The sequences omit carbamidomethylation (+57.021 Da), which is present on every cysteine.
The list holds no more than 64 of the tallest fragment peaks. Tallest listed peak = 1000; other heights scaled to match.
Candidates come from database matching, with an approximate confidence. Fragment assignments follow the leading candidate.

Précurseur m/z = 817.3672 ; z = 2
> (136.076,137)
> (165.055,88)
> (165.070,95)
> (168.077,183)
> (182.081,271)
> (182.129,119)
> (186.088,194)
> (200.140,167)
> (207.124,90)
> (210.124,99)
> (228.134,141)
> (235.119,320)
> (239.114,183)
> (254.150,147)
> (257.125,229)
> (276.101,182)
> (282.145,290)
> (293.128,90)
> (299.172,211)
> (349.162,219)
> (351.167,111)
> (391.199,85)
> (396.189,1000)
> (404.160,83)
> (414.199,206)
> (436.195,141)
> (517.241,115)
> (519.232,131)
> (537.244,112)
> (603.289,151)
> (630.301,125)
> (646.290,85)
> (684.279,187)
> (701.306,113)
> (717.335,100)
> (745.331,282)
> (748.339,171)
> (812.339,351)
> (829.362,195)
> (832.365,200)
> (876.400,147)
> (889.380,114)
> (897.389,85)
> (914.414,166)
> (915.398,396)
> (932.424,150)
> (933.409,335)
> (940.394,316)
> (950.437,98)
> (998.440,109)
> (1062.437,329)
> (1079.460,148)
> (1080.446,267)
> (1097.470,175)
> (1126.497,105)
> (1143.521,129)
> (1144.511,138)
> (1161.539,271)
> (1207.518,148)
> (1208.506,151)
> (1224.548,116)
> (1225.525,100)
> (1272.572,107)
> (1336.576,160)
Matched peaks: 182.081 -> y1; 186.088 -> b2; 299.172 -> b3; 414.199 -> b4; 950.437 -> b9; 1097.470 -> b10; 1225.525 -> b11; 391.199 -> y3-H2O; 168.077 -> b2-H2O; 282.145 -> b3-NH3; 396.189 -> b4-H2O; 630.301 -> b6-H2O; 745.331 -> b7-NH3; 832.365 -> b8-NH3; 932.424 -> b9-H2O; 933.409 -> b9-NH3; 1079.460 -> b10-H2O; 1080.446 -> b10-NH3; 1207.518 -> b11-H2O; 1208.506 -> b11-NH3; 200.140 -> internal-QV-CO; 207.124 -> internal-PH-CO; 228.134 -> internal-QV; 235.119 -> internal-PH; 257.125 -> internal-QQ; 276.101 -> internal-M[+15.9949]Q; 349.162 -> internal-PHN; 404.160 -> internal-M[+15.9949]QQ; 436.195 -> internal-PHNS; 537.244 -> internal-PHNST; 684.279 -> internal-PHNSTM[+15.9949]; 136.076 -> imm Y
Peptide call: QGLDPHNSTM[+15.9949]QQVY - confident, 99%
Modifications: oxidation on M10
Molecular formula: C68H104N20O25S
Monoisotopic mass: 1632.7202 Da
Error: -0.2 ppm
Backbone bonds with an ion: 7 of 13
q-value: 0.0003
Source protein: Rab GDP dissociation inhibitor (gdi-1, Q2V4S2)
Location: 160-173
Species: Caenorhabditis elegans
Neutral mass: 1632.720 Da

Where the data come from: Organism(s): Caenorhabditis elegans. Proteins were proteolysed with chymotrypsin.